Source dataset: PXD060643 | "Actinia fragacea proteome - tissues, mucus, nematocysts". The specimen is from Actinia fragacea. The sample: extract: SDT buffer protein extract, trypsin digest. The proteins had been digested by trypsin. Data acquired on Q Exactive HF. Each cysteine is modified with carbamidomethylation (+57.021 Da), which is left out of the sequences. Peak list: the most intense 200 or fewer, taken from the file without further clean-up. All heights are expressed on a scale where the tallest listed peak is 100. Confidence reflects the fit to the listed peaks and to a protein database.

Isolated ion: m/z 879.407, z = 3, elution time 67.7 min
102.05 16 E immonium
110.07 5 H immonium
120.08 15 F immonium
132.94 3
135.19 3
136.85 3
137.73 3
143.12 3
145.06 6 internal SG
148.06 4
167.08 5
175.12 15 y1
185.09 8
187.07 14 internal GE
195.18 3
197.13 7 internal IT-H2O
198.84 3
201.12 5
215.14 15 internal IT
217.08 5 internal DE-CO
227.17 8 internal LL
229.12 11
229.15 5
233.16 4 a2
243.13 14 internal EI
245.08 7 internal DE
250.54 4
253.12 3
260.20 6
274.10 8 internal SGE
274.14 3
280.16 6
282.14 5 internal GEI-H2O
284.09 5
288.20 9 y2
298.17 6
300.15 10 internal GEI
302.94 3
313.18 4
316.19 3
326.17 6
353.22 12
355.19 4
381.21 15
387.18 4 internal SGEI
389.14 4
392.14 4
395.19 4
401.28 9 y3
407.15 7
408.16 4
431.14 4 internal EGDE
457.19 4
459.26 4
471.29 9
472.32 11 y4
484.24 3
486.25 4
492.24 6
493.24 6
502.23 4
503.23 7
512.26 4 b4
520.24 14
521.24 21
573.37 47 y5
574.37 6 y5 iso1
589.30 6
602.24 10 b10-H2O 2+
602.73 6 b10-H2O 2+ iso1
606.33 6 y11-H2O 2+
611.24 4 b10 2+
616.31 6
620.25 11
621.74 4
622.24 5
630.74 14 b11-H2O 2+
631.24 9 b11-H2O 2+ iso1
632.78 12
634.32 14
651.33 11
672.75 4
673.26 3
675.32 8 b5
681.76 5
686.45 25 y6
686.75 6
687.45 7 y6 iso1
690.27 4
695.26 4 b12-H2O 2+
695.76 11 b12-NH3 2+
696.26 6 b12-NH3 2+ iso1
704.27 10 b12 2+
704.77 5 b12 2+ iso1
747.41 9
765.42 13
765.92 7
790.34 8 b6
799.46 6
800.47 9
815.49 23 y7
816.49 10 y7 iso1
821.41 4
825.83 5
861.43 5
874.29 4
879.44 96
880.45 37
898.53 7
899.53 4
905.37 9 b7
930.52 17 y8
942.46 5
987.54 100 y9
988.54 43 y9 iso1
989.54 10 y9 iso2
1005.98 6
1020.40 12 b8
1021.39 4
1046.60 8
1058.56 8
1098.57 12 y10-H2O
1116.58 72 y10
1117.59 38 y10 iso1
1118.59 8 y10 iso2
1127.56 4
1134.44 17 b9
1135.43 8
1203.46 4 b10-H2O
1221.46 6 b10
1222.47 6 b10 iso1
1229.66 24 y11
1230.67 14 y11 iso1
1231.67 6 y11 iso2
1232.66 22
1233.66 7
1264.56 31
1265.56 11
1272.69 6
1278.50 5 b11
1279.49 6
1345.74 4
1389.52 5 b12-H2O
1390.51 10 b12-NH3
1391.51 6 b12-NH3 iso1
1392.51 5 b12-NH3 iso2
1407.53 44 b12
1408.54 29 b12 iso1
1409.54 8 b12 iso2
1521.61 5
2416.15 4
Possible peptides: {"LFNHYDDDNSGEIEGDEITALLR": "near certain, 99%"}
PTMs: none; Monoisotopic mass: 2635.2038 Da; Backbone bonds with an ion: 19 of 22; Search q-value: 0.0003; Source protein: Calbindin-32-like isoform X1 (LOC116306424, A0A6P8J2P9); Precursor neutral mass: 2635.199 Da